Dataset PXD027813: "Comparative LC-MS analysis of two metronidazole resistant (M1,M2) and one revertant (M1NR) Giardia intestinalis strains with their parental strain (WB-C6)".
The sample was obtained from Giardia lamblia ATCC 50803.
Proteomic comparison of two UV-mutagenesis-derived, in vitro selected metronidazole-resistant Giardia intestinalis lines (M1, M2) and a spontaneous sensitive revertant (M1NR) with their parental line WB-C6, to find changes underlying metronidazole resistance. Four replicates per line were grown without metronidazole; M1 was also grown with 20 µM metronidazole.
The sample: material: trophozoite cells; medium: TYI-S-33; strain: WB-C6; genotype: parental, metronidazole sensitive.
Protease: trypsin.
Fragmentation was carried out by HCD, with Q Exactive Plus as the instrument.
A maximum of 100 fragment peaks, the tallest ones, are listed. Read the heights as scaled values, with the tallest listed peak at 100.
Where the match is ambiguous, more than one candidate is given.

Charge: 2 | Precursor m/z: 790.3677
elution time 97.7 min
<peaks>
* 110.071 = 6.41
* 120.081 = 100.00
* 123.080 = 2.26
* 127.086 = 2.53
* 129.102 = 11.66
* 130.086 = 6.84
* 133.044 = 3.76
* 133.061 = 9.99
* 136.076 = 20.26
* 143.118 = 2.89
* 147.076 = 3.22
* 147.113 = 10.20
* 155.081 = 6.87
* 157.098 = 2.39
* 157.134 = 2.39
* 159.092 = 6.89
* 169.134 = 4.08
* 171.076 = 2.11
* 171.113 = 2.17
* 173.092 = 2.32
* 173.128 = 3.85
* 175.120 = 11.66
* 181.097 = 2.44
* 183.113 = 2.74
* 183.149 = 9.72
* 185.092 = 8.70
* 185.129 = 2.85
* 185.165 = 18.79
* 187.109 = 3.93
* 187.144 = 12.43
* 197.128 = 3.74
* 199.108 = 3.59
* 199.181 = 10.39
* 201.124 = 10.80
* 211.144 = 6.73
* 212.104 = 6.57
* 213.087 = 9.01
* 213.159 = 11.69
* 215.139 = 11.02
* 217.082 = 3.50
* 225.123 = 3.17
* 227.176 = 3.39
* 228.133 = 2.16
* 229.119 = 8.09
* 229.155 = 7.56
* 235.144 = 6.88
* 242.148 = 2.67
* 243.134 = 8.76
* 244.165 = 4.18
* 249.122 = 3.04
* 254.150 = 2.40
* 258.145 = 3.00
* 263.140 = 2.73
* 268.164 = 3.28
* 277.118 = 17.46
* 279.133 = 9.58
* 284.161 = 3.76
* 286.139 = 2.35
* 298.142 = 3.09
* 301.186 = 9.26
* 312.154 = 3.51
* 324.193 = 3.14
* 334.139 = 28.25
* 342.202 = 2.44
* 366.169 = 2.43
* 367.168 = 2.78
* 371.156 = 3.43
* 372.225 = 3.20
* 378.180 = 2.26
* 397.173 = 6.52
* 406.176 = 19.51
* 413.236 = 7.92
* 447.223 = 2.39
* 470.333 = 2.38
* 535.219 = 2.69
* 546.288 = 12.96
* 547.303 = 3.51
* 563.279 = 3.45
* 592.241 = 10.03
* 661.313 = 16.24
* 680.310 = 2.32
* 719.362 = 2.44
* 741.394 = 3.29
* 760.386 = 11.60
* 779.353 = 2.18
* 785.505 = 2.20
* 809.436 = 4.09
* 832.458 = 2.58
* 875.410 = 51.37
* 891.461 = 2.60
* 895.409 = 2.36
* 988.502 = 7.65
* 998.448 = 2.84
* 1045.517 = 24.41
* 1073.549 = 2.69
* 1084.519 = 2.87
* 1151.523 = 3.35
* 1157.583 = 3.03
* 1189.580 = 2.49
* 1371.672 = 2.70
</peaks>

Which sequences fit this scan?
(pyro)-QFFEGIDVDSSAGPK (very strong)

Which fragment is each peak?
* 120.081 = F immonium
* 875.410 = y9
* 334.139 = int(FEG)
* 1045.517 = y11
* 406.176 = b3
* 661.313 = y7
* 546.288 = y6
* 129.102 = y1-H2O
* 760.386 = y8
* 147.113 = y1
* 592.241 = b5
* 301.186 = y3
* 988.502 = y10
* 130.086 = y1-NH3
* 244.165 = y2
* 284.161 = y3-NH3
* 372.225 = y4
* 535.219 = b4
* 447.223 = int(FEGI)
* 286.139 = int(GID)
* 378.180 = a3

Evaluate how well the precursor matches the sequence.
+0.4 ppm, based on a calculated m/z of 790.3674.

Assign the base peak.
Ion F immonium is the peak at m/z 120.081: the immonium ion of phenylalanine.

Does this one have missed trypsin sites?
Missed sites: 0.

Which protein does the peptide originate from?
Protein disulfide isomerase PDI4 (GL50803_00103713, A8B3I4, Giardia intestinalis), residues 282 to 296.